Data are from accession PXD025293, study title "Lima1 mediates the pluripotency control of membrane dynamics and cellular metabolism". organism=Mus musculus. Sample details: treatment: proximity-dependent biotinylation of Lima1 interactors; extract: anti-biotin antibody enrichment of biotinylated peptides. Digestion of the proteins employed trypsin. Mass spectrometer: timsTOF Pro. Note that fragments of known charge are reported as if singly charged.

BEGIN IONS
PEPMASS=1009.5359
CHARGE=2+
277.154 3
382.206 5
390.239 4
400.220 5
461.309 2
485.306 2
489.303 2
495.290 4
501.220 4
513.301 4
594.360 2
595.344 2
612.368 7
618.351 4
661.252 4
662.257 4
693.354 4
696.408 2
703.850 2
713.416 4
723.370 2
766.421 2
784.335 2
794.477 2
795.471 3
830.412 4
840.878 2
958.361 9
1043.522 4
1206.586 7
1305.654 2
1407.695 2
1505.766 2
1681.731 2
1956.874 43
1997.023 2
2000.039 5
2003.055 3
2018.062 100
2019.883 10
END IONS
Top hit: ALNTIVTVYNVHGDQVFK
Estimated confidence: 90%
PTMs: none; Chemical formula: C92H144N24O27; Calculated monoisotopic mass: 2017.0633 Da; Precursor mass error: -3.0 ppm; Explained intensity: 60%; Cleavages seen: 8 of 17; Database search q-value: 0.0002; Observed mass: 2017.057 Da; Specificity: one end was not made by the enzyme; Stretches of unproven order: A1-T4, N10-V11, G13-K18
Fragment matches:
m/z 2018.062: p
m/z 1206.586: y10
m/z 612.368: b6
m/z 382.206: b4-18
m/z 400.220: b4
m/z 693.354: y6
m/z 830.412: y7
m/z 513.301: b5
m/z 495.290: b5-18
m/z 713.416: b7
m/z 1043.522: y9
m/z 277.154: y2-17
m/z 594.360: b6-18
m/z 1305.654: y11
m/z 794.477: b8-18
m/z 1505.766: y13
m/z 485.306: a5
m/z 703.850: y12^2
m/z 595.344: b6-17